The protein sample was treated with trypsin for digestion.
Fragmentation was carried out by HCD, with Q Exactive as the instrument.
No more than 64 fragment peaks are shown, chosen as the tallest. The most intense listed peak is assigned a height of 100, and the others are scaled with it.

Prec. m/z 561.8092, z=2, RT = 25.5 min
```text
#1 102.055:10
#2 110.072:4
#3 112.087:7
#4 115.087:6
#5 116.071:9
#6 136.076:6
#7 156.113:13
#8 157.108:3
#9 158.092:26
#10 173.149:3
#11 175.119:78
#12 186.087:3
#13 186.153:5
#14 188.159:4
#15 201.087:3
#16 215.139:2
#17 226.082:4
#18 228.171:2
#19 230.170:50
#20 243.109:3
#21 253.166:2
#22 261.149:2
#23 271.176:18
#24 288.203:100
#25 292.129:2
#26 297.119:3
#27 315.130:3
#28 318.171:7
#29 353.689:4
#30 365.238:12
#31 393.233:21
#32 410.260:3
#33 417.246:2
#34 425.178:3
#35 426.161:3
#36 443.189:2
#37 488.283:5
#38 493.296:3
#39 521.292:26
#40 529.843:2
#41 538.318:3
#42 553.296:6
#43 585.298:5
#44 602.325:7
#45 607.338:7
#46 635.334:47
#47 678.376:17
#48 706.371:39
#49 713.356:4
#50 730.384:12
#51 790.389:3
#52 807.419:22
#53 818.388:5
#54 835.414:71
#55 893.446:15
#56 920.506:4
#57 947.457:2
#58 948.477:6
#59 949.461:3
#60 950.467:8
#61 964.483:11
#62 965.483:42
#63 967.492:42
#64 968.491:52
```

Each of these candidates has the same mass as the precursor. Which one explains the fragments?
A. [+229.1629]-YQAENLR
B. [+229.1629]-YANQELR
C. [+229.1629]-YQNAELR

Answer: C
b and y ions matched in the spectrum: 7 for A, 7 for B and 11 for C.

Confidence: secure
Fragment ions: 288.203 y2, 175.119 y1, 835.414 b5, 230.170 whole tag, 635.334 b3, 706.371 b4, 158.092 y1-17, 521.292 b2, 807.419 a5, 393.233 b1, 271.176 y2-17, 678.376 a4, 365.238 a1, 730.384 y6, 102.055 immonium E, 112.087 immonium R-17, 602.325 y5, 607.338 a3, 553.296 precursor-17^2+, 136.076 immonium Y, 488.283 y4, 818.388 b5-17, 585.298 y5-17, 713.356 y6-17, 297.119 internal-NAE-18, 493.296 a2, 157.108 y1-18, 243.109 internal-QN, 315.130 internal-NAE, 201.087 internal-AE, 186.087 internal-NA, 443.189 internal-QNAE, 417.246 y3